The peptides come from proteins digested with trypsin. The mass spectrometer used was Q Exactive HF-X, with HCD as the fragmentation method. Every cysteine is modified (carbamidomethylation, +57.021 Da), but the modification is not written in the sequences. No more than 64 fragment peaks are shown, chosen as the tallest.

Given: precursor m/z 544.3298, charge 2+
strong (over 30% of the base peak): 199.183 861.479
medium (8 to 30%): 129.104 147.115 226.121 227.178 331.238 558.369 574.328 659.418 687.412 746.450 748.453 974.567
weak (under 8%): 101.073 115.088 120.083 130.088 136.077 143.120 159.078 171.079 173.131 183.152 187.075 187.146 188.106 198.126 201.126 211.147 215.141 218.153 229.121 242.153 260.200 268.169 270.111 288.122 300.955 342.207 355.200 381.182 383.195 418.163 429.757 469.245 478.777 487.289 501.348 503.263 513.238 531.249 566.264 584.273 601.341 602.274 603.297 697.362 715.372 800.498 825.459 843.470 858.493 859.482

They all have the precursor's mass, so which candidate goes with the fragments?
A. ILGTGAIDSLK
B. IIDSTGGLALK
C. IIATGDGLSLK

Option B. Matched b and y ions: 5 for A, 11 for B and 5 for C.

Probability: 99%
Identified fragments: 129.104 (y1-H2O), 130.088 (y1-NH3), 147.115 (y1), 159.078 (int. TG), 199.183 (a2), 201.126 (int. ID-CO), 227.178 (b2), 229.121 (int. ID), 242.153 (int. GLA), 260.200 (y2), 331.238 (y3), 342.207 (b3), 478.777 (y10-H2O^2), 501.348 (y5), 558.369 (y6), 659.418 (y7), 746.450 (y8), 843.470 (y9-H2O), 861.479 (y9), 974.567 (y10)